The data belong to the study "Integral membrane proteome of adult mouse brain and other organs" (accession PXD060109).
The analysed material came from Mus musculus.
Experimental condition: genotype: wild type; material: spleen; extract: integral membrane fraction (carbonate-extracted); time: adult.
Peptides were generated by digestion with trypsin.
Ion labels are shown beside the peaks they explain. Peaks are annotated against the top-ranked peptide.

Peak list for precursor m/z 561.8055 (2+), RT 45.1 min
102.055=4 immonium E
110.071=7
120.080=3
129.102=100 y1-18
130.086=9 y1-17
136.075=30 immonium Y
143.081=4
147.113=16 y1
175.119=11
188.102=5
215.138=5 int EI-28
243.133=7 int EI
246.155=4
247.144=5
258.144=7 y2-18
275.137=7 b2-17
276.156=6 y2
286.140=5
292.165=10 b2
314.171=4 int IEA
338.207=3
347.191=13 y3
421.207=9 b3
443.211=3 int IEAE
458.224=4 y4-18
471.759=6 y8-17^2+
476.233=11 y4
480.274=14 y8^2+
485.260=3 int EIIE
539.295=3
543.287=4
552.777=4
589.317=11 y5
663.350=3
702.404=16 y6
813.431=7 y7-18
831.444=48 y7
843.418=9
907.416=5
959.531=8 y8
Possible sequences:
1. YKEIIEAEK | almost certain
Modified residues: none
Calculated monoisotopic mass: 1121.5968 Da
Precursor mass error: -0.3 ppm
Cleavages seen: 8 of 8
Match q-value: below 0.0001
Protein match: Integrin alpha-9 (Itga9, B8JK39)
Residues whose order the peaks leave open: none